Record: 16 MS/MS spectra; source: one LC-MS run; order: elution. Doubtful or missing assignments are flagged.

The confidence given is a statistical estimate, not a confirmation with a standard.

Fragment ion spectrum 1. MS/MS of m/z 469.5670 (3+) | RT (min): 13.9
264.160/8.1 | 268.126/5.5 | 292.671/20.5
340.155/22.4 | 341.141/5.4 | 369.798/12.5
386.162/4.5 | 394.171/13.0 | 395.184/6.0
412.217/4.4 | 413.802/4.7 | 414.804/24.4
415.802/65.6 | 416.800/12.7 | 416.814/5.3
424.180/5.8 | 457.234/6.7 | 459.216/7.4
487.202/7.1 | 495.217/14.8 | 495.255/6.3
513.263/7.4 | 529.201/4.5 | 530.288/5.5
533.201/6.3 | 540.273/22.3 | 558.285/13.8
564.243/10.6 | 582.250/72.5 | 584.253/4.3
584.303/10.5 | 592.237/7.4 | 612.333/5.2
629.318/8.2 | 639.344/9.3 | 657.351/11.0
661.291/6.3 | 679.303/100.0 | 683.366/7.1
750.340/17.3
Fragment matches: no ion series assigned
Top hit: not identified

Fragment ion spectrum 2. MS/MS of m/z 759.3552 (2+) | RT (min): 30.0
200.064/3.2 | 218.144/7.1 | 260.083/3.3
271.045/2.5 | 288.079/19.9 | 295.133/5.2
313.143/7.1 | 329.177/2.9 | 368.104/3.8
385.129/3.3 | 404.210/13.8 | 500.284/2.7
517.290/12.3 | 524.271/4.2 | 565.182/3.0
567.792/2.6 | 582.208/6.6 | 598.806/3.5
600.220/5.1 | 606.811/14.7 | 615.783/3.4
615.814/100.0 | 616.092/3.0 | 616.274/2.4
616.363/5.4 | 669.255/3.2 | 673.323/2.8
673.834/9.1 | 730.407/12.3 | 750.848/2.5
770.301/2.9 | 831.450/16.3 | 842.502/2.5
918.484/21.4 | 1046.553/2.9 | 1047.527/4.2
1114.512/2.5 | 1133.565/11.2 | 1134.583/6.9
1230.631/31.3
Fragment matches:
218.144: y(2)
260.083: a(2)
288.079: b(2)
329.177: y(3)-H2O
385.129: b(3)
404.210: y(4)
517.290: y(5)
582.208: b(5)-H2O
600.220: b(5)
606.811: y(12)-H2O^2
615.814: y(12)^2
616.363: y(6)
669.255: b(6)-H2O
673.323: y(13)^2
730.407: y(7)
750.848: p-NH3^2
770.301: b(7)-H2O
831.450: y(8)
918.484: y(9)
1046.553: y(10)
1114.512: b(10)
1133.565: y(11)
1230.631: y(12)
Top hit: (+57.02)-DDPSQSTNVLGEAK, moderate or D(+57.02)DPSQSTNVLGEAK, very weak
Localization is not certain.
Species: Staphylococcus aureus

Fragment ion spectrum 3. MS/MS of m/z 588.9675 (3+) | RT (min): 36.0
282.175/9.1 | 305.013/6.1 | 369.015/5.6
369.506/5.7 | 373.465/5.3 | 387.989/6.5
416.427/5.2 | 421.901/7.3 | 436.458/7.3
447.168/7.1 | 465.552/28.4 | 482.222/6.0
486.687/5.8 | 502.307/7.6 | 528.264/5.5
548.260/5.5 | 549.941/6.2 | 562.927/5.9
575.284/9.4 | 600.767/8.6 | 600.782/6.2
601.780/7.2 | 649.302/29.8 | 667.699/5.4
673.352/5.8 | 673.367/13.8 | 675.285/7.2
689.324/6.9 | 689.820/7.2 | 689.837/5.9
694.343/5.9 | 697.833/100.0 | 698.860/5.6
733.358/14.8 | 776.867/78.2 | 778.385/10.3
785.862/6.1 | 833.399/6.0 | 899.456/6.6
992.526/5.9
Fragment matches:
282.175: b(3)-H2O
575.284: y(5)
600.782: y(9)^2
649.302: y(10)^2
689.324: y(11)-NH3^2
689.820: y(11)-NH3^2+i
697.833: y(11)^2
733.358: y(12)^2
776.867: y(13)^2
833.399: y(14)^2
Top hit: VLSAPPHFH(+57.02)FGQTNR, very weak or VLSAPPH(+57.02)FHFGQTNR, very weak
Localization is not certain.

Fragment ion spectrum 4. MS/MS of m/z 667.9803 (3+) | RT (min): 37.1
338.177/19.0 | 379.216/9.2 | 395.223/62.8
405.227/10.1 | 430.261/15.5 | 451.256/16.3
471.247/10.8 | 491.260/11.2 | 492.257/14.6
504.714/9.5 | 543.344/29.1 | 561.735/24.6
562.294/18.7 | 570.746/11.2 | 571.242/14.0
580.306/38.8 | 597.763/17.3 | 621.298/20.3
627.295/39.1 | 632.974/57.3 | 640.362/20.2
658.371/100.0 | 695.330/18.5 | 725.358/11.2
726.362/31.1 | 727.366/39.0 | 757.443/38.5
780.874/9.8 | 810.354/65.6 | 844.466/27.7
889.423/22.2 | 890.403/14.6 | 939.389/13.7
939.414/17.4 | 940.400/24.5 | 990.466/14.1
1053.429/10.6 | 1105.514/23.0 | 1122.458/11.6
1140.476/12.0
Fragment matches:
338.177: b(3)
451.256: b(4)
561.735: b(10)-H2O^2
562.294: b(5)-H2O
570.746: b(10)^2
580.306: b(5)
695.330: b(6)
810.354: b(7)
844.466: y(7)-H2O
889.423: y(15)^2
939.414: b(8)
1053.429: b(9)
1122.458: b(10)-H2O
1140.476: b(10)
Top hit: SHILEDDENSVDISM(+57.02)LK, very weak or SHILEDDENSVD(+57.02)ISMLK, very weak
Localization is not certain.

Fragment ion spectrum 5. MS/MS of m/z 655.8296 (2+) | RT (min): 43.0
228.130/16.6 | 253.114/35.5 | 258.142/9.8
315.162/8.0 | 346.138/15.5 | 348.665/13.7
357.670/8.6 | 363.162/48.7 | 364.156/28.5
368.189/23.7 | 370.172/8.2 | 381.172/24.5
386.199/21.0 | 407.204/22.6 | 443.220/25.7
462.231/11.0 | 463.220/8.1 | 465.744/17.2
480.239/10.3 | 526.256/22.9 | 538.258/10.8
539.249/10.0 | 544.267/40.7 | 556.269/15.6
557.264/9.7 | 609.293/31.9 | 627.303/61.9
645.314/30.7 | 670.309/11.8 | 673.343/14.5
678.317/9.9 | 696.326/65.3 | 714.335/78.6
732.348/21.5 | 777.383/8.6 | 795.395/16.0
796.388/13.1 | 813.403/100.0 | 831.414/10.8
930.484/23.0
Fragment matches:
368.189: b(3)-H2O
386.199: b(3)
443.220: b(4)
526.256: b(5)-H2O
539.249: y(4)
544.267: b(5)
Top hit: QEKGTRASNYR picked at isotope +1, very weak or FSYKFKMAC(+57.02)K picked at isotope +1, very weak
More than one sequence is compatible with the scan.

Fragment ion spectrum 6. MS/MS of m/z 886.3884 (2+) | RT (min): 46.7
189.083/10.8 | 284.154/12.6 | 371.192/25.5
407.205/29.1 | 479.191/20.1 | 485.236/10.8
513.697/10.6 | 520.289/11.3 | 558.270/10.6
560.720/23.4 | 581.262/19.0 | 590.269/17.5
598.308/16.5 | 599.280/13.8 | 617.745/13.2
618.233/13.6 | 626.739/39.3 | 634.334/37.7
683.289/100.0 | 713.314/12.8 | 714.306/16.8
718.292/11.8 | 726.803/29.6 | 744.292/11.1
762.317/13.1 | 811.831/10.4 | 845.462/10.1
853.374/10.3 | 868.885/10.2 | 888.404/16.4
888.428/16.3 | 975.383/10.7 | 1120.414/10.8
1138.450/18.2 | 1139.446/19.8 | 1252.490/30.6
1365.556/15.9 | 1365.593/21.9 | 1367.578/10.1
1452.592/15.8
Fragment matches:
520.289: y(5)
581.262: b(6)-H2O
599.280: b(6)
634.334: y(6)
714.306: b(7)
975.383: b(9)
1138.450: b(10)
1139.446: b(10)+i
1252.490: b(11)
1365.556: b(12)
1452.592: b(13)
Top hit: TPQNSADC(+57.02)TYNLSSTL, strong
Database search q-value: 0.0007

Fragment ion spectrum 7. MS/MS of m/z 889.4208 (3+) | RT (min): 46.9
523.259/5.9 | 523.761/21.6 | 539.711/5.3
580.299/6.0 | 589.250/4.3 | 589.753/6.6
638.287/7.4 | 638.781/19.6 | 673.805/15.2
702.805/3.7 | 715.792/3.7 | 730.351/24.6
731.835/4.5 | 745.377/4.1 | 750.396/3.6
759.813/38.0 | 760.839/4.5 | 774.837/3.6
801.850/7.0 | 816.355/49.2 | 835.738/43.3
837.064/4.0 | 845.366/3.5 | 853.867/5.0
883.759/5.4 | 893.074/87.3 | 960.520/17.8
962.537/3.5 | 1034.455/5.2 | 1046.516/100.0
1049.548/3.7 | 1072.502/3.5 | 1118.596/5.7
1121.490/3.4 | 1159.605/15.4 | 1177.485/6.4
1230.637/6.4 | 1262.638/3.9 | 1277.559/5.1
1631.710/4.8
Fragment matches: no ion series assigned
Top hit: no peptide assigned

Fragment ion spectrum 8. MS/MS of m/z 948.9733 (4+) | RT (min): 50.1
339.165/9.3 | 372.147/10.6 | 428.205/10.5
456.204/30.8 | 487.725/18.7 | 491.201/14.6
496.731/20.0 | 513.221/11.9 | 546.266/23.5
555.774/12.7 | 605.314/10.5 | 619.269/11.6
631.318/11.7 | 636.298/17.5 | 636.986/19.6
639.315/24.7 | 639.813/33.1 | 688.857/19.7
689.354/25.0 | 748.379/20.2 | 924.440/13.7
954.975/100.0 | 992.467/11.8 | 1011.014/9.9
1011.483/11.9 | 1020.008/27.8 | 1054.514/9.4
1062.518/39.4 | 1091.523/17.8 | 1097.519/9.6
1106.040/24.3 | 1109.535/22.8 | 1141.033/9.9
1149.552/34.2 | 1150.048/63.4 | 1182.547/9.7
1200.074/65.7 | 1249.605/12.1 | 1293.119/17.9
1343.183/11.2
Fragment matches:
456.204: b(5)-NH3
619.269: b(6)-NH3
636.298: b(6)
636.986: y(17)^3
954.975: y(17)^2
992.467: b(10)-H2O
1062.518: y(19)^2
1091.523: b(11)-H2O
1097.519: y(20)-NH3^2
1106.040: y(20)^2
1109.535: b(11)
1141.033: y(21)-NH3^2
1149.552: y(21)^2
1150.048: y(21)^2+i
1200.074: y(22)^2
1249.605: y(23)^2
1293.119: y(24)^2
Top hit: QSSGLYSLSSVVSVTSSSQPVTC(+57.02)NVAH(+57.02)PATNTKVDK, very weak or QSSGLYSLSSVVSVTSSSQPVTC(+57.02)NVAHPATNTKVD(+57.02)K, very weak
Localization is not certain.

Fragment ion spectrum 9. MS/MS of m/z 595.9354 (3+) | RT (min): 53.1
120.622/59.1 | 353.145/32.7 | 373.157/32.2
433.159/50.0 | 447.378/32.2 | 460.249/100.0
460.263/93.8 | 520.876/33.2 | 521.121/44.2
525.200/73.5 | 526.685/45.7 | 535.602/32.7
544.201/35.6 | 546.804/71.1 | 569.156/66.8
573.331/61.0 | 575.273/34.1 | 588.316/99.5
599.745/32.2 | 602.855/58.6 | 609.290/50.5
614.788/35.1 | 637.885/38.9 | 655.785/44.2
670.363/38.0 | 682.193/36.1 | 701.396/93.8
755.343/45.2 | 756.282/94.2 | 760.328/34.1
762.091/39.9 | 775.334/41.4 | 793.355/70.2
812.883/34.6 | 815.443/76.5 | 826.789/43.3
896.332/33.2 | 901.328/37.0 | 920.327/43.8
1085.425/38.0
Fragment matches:
460.249: y(4)
525.200: b(8)-NH3^2
573.331: y(5)
756.282: b(6)
901.328: b(7)-H2O
Top hit: C(+57.02)GH(+57.02)SEQYFFLEVGR, very weak or (+57.02)-C(+57.02)GHSEQYFFLEVGR, very weak
Localization is not certain.

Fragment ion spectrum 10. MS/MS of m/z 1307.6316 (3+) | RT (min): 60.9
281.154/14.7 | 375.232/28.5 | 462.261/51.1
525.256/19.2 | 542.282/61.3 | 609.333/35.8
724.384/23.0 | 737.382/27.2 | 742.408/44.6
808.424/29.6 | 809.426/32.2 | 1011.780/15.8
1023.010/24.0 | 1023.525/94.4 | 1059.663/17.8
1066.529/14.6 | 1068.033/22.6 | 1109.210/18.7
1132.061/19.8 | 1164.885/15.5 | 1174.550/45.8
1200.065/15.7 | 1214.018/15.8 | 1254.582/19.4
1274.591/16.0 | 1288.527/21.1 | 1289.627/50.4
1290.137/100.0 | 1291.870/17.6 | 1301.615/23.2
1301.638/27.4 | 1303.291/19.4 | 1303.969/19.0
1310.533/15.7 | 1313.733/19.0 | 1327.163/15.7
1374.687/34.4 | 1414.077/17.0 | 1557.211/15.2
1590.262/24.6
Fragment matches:
375.232: y(3)
462.261: y(4)
525.256: b(5)-NH3
542.282: b(5)
609.333: y(5)
724.384: b(7)-H2O
737.382: y(6)
742.408: b(7)
808.424: y(7)
809.426: y(7)+i
1023.010: y(17)^2
1066.529: y(18)^2
1174.550: b(11)
1254.582: b(12)-NH3
1289.627: y(22)^2
1290.137: y(22)^2+i
1301.638: p-NH3^3
Top hit: QSVNISLSGC(+57.02)QPAPEGYSPTLQWQQQQVAQFSTVR picked at isotope +1, strong
Species: Homo sapiens

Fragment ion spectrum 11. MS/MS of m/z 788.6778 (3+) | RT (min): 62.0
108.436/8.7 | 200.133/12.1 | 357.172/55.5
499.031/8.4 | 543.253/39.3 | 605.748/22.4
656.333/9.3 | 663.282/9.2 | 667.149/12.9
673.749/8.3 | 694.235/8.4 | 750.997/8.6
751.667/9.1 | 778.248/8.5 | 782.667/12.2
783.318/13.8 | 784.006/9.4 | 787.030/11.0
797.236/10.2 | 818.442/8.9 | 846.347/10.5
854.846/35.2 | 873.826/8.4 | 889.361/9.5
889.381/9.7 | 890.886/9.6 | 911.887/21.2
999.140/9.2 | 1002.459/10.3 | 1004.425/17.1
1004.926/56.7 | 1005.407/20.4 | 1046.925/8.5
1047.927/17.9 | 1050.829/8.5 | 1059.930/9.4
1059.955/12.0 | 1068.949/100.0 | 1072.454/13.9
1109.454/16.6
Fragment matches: no ion series assigned
Top hit: no peptide assigned

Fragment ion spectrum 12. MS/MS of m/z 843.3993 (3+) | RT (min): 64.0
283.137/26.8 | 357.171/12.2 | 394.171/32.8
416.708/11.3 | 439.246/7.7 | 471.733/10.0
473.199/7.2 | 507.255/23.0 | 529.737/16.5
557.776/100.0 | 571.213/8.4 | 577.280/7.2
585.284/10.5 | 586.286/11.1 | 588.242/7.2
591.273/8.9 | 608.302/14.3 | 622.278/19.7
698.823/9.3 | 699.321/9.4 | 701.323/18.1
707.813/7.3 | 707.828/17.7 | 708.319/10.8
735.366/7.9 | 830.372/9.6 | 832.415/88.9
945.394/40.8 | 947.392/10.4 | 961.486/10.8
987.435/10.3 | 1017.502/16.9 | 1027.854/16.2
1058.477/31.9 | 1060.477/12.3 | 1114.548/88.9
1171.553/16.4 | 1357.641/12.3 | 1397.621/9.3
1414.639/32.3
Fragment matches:
557.776: y(9)^2
1058.477: b(9)
1114.548: y(9)
1171.553: b(10)
1357.641: y(11)
1397.621: b(12)-NH3
1414.639: b(12)
Top hit: ILEAIENDC(+57.02)IQDFM(+15.99)FHGIHLP, weak

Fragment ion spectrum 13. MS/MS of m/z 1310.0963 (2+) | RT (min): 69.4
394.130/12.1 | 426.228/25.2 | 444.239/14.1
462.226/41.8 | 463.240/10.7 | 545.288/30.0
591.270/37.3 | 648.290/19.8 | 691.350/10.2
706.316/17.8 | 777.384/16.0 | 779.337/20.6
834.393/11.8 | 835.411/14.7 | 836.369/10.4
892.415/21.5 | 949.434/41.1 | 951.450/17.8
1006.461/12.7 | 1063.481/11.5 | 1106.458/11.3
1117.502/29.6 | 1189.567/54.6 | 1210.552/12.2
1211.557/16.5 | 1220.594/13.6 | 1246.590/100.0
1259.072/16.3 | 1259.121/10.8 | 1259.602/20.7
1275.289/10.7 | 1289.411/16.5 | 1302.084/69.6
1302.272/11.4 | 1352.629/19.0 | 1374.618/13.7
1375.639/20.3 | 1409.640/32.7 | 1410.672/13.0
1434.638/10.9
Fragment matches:
426.228: b(4)-H2O
444.239: b(4)
462.226: y(3)
545.288: b(5)
591.270: y(4)
777.384: y(6)
836.369: b(7)
892.415: y(15)^2
949.434: b(8)
1063.481: b(9)
1189.567: y(10)
1352.629: y(11)
Top hit: (+57.02)-SVSLTC(+57.02)MINGFYPSDISVEWEK, very weak

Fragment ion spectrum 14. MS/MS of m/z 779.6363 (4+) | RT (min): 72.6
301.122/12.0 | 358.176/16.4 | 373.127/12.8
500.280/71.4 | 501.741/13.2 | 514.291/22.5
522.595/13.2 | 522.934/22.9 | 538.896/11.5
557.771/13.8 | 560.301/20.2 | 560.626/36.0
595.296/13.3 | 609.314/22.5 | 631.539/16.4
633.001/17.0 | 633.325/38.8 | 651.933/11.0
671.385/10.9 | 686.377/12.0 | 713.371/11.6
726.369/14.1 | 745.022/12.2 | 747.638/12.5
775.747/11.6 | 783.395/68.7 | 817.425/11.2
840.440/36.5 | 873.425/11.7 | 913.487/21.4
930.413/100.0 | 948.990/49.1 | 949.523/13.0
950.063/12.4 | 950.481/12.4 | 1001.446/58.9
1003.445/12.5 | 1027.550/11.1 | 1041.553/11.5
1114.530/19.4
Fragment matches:
358.176: b(3)
500.280: y(4)
557.771: y(10)^2
930.413: y(8)
1001.446: y(9)
1114.530: y(10)
Top hit: (+57.02)-TQALMLHIDSFIENLFALAGDEEPEVR, very weak

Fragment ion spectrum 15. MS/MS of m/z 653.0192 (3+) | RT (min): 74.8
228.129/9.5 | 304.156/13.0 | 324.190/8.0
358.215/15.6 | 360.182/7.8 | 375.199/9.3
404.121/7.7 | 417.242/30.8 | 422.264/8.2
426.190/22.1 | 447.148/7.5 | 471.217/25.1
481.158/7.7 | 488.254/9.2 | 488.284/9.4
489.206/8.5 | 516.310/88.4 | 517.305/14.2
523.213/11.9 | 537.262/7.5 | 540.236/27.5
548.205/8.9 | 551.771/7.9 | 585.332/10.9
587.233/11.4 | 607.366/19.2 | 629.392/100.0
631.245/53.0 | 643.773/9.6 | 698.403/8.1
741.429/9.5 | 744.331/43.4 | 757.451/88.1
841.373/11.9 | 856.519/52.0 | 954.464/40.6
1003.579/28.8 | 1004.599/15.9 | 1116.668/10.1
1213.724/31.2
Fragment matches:
228.129: b(2)
304.156: y(2)
375.199: internal FVQ
404.121: internal DQC(+57.02)
417.242: y(3)
471.217: b(4)
488.284: internal LFVQ
516.310: y(4)
585.332: internal PLFVQ
607.366: y(10)^2
629.392: y(5)
631.245: b(5)
744.331: b(6)
757.451: y(6)
841.373: b(7)
856.519: y(7)
954.464: b(8)
1003.579: y(8)
1116.668: y(9)
1213.724: y(10)
Top hit: (+57.02)-GIDQC(+57.02)IPLFVQLVLER, moderate

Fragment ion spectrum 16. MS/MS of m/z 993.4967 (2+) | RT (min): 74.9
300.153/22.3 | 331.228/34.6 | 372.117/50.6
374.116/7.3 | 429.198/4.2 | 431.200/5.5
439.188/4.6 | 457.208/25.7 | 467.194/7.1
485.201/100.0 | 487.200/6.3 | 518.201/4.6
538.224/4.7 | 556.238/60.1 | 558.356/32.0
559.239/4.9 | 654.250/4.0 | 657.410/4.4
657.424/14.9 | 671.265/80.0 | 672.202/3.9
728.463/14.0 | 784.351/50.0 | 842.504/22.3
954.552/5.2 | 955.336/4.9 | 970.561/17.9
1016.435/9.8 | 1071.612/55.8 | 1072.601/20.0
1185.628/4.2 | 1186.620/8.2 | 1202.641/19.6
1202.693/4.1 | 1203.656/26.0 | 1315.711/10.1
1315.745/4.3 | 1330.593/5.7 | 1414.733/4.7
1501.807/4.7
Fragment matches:
300.153: internal LAD
331.228: y(3)
372.117: b(3)
457.208: a(4)
467.194: b(4)-H2O
485.201: b(4)
538.224: b(5)-H2O
556.238: b(5)
558.356: y(5)
657.424: y(6)
671.265: b(6)
728.463: y(7)
784.351: b(7)
842.504: y(8)
970.561: y(9)
1016.435: b(9)
1071.612: y(10)
1185.628: y(11)-NH3
1202.641: y(11)
1315.745: y(12)
1501.807: y(14)
Top hit: C(+39.99)VELADLMTQNAVNLAIK, moderate

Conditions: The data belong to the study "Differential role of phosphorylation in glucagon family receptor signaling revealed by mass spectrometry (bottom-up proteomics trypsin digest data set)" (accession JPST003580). Sample source (organism): Homo sapiens. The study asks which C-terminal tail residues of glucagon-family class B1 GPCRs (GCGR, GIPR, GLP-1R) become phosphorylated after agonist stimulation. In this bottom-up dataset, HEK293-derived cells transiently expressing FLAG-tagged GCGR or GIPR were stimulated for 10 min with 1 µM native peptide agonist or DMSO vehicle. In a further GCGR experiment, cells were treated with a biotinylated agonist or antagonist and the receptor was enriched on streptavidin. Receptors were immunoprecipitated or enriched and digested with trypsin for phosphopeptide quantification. Recorded for this sample: strain: FreeStyle 293-F; material: cells; treatment: GIP (1-42); dose: 1 µM; time: 10 min. The peptides result from digestion with trypsin.